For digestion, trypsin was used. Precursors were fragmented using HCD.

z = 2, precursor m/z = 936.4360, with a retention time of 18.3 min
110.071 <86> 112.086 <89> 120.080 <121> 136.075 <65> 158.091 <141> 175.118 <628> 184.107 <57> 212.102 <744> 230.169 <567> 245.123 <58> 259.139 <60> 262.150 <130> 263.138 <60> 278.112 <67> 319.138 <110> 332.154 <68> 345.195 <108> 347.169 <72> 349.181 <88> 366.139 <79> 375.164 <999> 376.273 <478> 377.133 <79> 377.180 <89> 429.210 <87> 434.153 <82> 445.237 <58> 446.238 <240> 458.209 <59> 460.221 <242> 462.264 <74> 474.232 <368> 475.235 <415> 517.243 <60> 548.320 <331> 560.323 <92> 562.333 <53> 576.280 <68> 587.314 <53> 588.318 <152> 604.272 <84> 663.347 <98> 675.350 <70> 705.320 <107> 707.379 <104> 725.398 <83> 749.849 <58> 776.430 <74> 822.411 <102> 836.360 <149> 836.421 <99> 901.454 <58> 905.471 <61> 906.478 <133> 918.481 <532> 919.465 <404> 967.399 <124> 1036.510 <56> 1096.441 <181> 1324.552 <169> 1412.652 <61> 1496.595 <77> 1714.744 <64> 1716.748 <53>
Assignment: (tmt)-DDGSTMMEIDGDK(tmt) (confidence 0.99)
Formula: C70[13C]8H128N16[15N]2O30S2
Intensity explained: 30%
Bonds covered: 11 of 12
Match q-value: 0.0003
Precursor neutral mass: 1870.857 Da
Annotation:
* 376.273 = y1 +K(tmt)
* 548.320 = y3 +GD
* 663.347 = y4 +D
* 776.430 = y5 +I
* 905.471 = y6 +E
* 1036.510 = y7 +M
* 1412.652 = y11
* 345.195 = b1 +(tmt)-D
* 460.221 = b2 +D
* 517.243 = b3 +G
* 604.272 = b4 +S
* 705.320 = b5 +T
* 836.360 = b6 +M
* 967.399 = b7 +M
* 1096.441 = b8 +E
* 1324.552 = b10 +ID
* 1496.595 = b12 +GD
* 576.280 = a4
* 230.169 = whole tag